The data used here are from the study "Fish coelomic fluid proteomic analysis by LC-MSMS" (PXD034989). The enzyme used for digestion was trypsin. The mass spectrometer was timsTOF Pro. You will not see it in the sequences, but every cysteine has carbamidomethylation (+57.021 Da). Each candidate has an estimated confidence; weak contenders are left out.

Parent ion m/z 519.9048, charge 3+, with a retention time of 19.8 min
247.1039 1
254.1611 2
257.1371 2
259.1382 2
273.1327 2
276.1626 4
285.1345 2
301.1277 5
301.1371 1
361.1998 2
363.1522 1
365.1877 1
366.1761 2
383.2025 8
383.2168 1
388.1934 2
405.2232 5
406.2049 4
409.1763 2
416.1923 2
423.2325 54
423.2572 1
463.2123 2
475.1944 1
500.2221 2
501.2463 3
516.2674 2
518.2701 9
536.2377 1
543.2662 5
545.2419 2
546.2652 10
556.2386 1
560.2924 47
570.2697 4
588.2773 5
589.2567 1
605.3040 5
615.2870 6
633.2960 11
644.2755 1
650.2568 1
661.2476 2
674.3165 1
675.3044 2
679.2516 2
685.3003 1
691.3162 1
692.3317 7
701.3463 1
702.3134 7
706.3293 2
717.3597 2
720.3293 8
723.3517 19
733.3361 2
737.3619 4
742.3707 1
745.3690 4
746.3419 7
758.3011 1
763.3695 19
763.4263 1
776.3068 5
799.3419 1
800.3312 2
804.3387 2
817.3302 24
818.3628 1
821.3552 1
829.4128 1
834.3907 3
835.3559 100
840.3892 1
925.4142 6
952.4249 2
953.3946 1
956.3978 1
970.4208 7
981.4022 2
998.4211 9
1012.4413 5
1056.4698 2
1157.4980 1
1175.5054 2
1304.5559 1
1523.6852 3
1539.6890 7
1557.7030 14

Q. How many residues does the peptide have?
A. Its length is 12 residues.

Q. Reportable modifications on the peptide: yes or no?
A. No modifications to list.

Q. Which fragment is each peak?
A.
ion	m/z
y2	276.16
y3	423.23
y4	560.29
y5	723.35
y7	925.41
y7^2	463.21
y8	1012.44
y9	1175.51
y10	1304.56
b2	254.16
b3	383.20
b4	546.27
b5	633.30
b6	720.33
b7	835.36
b8	998.42
y2-17	259.14
y3-18	405.22
y3-17	406.20
y4-17	543.27
y5-17	706.33
y6-17	821.36
y9-18	1157.50
y10-17^2	644.28
b3-18	365.19
b3-17	366.18
b5-18	615.29
b6-18	702.31
b7-18^2	409.18
b8-17	981.40
a4	518.27
a5	605.30
a6	692.33
a8	970.42
prec	1557.70
internal HF-28	257.14
internal YH-28	273.13
internal HF	285.13
internal YH	301.13
internal PEYSSD	679.25

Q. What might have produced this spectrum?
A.
* RPEYSSDYHFTR, probability 99%

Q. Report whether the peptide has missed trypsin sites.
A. None present.

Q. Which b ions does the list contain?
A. b2, b3, b4, b5, b6, b7 and b8.